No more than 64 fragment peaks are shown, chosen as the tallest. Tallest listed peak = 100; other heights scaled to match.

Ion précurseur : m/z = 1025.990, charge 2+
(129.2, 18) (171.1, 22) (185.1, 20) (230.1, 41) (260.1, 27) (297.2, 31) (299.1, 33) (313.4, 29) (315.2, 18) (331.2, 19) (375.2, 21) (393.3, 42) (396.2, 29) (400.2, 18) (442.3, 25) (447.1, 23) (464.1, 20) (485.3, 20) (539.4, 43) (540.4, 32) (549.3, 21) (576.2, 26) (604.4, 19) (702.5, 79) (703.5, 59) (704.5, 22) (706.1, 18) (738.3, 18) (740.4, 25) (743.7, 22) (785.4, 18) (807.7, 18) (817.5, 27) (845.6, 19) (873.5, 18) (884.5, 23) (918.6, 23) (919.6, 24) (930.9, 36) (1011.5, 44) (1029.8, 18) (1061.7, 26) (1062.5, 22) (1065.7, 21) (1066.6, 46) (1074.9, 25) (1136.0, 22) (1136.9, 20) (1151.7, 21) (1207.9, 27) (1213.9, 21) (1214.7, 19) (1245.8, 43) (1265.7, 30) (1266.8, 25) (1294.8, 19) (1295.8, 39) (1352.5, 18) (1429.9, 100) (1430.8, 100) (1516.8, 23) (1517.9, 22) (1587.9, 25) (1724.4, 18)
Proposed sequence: DNYAASPSPSPILYDDLGR, 90%
Chemical formula: C90H135N23O32
Monoisotopic mass: 2049.9643 Da
Explained intensity: 33%
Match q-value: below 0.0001
Source protein: DnaJ domain-containing protein (TGME49_273630, S8F231)
Peaks accounted for: b2 230.1; b3-H2O 375.2; b3 393.3; y4-H2O 442.3; b6-H2O 604.4; b7-NH3 702.5; y9 1061.7; y11 1245.8; b13-H2O 1295.8; y13 1429.9; y13 M+1 1430.8; y14 1516.8; y14 M+1 1517.9; y15 1587.9

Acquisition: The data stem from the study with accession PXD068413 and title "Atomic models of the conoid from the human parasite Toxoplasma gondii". Organism of origin: Toxoplasma gondii. The sample was digested using trypsin. The spectra were recorded on Orbitrap Eclipse. Fragment masses are of low resolution, good to about 0.5 m/z.